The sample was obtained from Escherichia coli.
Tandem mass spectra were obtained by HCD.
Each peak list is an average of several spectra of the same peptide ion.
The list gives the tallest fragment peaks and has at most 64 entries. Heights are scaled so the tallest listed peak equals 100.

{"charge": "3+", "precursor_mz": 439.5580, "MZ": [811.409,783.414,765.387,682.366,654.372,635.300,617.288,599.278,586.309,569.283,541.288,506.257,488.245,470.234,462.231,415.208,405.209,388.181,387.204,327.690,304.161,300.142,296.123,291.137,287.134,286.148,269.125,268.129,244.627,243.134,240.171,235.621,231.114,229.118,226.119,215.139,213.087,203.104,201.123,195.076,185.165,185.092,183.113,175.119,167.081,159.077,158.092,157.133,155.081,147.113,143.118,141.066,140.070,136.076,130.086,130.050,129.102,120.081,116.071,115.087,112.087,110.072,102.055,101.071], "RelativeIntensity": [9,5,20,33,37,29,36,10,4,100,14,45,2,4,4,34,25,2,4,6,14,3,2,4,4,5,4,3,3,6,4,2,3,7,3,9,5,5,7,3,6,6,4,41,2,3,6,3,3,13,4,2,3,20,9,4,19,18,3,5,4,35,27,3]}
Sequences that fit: {"E(pyro)FRPGIETTER": "99%"}
Modifications: cyclisation to pyroglutamate on E1; Calculated monoisotopic mass: 1315.6521 Da; Share of listed intensity explained: 70%; Bonds covered: 7 of 10; Organism: Escherichia coli; Order taken from the database: E1-R3, P4-G5
Identified fragments: {"immonium E": 102.055, "immonium R-NH3": 112.087, "immonium F": 120.081, "internal PG": 155.081, "y1-NH3": 158.092, "y1": 175.119, "internal TT-H2O": 185.092, "internal TT": 203.104, "internal IE-CO": 215.139, "a2": 231.114, "internal IE": 243.134, "y4-H2O++": 244.627, "y2-H2O": 286.148, "y2-NH3": 287.134, "y2": 304.161, "y3-H2O": 387.204, "y3-NH3": 388.181, "y3": 405.209, "b3": 415.208, "y4-H2O": 488.245, "y4": 506.257, "a5": 541.288, "b5": 569.283, "y5-H2O": 617.288, "y5": 635.300, "a6": 654.372, "b6": 682.366, "a7": 783.414, "b7": 811.409}